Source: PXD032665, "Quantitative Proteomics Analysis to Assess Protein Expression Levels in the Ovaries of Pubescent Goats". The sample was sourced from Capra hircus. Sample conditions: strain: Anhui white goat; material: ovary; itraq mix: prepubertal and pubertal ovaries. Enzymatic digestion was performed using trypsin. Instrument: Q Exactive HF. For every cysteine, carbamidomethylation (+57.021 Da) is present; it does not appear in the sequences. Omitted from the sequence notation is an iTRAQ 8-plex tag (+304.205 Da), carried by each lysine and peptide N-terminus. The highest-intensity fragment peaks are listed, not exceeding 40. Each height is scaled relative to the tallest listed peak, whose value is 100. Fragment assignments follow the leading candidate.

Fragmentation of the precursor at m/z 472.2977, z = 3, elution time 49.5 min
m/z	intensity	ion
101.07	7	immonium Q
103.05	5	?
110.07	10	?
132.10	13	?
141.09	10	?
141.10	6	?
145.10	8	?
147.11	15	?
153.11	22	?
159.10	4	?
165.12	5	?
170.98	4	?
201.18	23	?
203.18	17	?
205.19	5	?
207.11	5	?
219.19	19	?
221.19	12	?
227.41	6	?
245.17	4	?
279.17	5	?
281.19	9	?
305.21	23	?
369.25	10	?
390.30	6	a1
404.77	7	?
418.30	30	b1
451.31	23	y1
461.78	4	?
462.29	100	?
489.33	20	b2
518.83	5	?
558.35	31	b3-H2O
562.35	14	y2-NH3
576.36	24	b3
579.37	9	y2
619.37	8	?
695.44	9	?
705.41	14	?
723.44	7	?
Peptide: IASFLQK (99%)
PTMs: only the fixed ones; Calculated monoisotopic mass: 1413.8805 Da; Precursor error: -6.5 ppm; Intensity explained: 30%; Backbone bonds with an ion: 5 of 6; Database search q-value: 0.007; Neutral mass: 1413.871 Da